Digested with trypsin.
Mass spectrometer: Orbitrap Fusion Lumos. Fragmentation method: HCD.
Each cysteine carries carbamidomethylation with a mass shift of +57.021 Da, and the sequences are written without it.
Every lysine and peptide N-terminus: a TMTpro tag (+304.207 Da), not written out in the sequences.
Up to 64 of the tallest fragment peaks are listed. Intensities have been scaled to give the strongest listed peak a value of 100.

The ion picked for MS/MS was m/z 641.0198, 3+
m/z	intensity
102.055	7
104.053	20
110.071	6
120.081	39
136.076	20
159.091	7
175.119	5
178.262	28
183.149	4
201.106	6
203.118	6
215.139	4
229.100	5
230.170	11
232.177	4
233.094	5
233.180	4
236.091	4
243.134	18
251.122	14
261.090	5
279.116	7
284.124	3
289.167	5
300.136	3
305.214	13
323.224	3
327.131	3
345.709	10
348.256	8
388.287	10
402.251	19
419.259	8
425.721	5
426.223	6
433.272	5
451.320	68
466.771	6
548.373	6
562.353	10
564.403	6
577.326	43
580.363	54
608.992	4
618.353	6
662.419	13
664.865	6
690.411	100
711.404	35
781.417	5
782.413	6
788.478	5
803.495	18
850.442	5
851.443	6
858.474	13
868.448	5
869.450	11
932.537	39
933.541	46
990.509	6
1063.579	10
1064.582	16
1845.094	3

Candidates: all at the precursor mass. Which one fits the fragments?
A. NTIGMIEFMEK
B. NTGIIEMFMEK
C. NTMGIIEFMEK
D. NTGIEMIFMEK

Candidate B. The b and y ion matches total 7 for A, 10 for B, 6 for C and 8 for D.

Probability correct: 99%
Peak annotations: 451.320 is y1, 580.363 is y2, 711.404 is y3, 858.474 is y4, 419.259 is b1, 577.326 is b3, 690.411 is b4, 803.495 is b5, 932.537 is b6, 1063.579 is b7, 562.353 is y2-H2O, 662.419 is a4, 215.139 is internal IE-CO, 233.094 is internal EM-CO, 243.134 is internal IE, 251.122 is internal MF-CO, 261.090 is internal EM, 279.116 is internal MF, 102.055 is immonium E, 104.053 is immonium M, 120.081 is immonium F, 305.214 is tag ion